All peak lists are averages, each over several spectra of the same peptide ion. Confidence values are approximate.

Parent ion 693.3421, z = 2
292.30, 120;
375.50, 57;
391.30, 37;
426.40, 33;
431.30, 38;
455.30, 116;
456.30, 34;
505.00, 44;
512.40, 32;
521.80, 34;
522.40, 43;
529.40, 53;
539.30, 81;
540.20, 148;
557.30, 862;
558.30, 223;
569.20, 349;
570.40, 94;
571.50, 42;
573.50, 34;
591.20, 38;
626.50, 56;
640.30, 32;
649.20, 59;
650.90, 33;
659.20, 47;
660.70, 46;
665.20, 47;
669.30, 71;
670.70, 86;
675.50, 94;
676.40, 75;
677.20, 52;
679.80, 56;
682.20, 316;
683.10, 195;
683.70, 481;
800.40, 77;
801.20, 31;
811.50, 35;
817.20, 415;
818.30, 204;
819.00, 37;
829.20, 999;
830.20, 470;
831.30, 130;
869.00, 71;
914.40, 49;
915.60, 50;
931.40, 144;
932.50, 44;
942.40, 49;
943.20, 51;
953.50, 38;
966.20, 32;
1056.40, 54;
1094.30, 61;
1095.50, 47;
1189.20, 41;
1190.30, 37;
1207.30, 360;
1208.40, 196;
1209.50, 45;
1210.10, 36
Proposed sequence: SEINIFLNYIC[Carbamidomethyl]
Est. probability: 99%
Mods: carbamidomethylation on C11 | Molecular formula: C63H96N14O19S | Calculated monoisotopic mass: 1384.6697 Da | Share of listed intensity explained: 66% | Source protein: NXPE family member 4 (Nxpe4, Q5XI89) | Species: Rattus norvegicus
Peak identities:
292.30  y2
455.30  y3
456.30  y3 iso1
539.30  b5-H2O
540.20  b5-NH3
557.30  b5
558.30  b5 iso1
569.20  y4
665.20  y5-NH3
682.20  y5
800.40  b7-NH3
817.20  b7
818.30  b7 iso1
829.20  y6
830.20  y6 iso1
914.40  b8-NH3
931.40  b8
932.50  b8 iso1
942.40  y7
1056.40  y8
1207.30  b10
1208.40  b10 iso1

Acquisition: The sample is from Rattus norvegicus. Method used for fragmentation: CID. The fragment scans are low resolution (about ±0.5 m/z).